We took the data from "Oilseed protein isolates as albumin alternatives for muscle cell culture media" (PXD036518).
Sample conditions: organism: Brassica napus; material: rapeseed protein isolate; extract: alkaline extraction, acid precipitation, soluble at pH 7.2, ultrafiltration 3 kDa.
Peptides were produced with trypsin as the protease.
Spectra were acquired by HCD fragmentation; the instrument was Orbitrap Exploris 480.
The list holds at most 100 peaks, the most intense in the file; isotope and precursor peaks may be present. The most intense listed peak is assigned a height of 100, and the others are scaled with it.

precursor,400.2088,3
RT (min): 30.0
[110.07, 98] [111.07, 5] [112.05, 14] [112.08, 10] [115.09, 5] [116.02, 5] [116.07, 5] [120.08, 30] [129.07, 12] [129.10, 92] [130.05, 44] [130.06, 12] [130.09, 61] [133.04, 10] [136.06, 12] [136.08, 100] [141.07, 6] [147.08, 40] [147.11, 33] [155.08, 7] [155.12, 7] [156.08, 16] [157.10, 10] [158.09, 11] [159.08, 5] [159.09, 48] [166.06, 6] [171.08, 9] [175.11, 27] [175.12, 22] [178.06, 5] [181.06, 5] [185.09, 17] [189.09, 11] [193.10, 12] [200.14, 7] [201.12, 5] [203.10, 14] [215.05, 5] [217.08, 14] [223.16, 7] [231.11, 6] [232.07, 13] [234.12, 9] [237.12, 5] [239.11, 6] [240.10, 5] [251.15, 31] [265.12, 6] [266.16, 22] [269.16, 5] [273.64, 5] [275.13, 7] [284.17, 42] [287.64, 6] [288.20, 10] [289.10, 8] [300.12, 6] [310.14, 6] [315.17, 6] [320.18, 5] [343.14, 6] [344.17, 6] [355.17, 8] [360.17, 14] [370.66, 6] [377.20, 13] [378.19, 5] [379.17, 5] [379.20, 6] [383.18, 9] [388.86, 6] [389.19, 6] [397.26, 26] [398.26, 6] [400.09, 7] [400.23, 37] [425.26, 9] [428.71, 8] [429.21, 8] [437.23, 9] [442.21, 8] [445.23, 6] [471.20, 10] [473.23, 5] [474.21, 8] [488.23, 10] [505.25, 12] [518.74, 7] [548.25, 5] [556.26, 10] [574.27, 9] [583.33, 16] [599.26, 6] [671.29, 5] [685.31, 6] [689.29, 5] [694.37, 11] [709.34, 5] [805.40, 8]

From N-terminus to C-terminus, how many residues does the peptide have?
It contains 9 residues.

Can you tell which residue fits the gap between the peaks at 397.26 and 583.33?
The residue matching the gap of 186.07 is tryptophan (W), residue mass 186.08.

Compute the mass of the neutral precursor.
In daltons, 1197.605, from (m/z − 1.00728) × 3.

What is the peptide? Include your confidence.
KAC[Carbamidomethyl]QQWLHK (99%)

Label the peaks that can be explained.
110.07 = H immonium, 111.07 = H immonium iso1, 129.10 = y(1)-H2O, 130.09 = y(1)-NH3, 133.04 = C(cam) immonium, 147.11 = y(1), 159.09 = W immonium, 200.14 = b(2), 266.16 = y(2)-H2O, 284.17 = y(2), 343.14 = b(3)-NH3, 360.17 = b(3), 397.26 = y(3), 398.26 = y(3) iso1, 437.23 = internal WLH, 471.20 = b(4)-NH3, 488.23 = b(4), 583.33 = y(4), 599.26 = b(5)-NH3, 694.37 = y(5)-NH3

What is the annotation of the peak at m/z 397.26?
mz=397.26; ion=y(3); description=the last 3 residues (LHK), charge 1+

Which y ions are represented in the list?
y1, y2, y3 and y4.

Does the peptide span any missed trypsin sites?
missed=1; after K1.

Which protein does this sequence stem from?
Napin-1 (P01091, Brassica napus), residues 14 to 22; it is shared, with other genes numbering 9.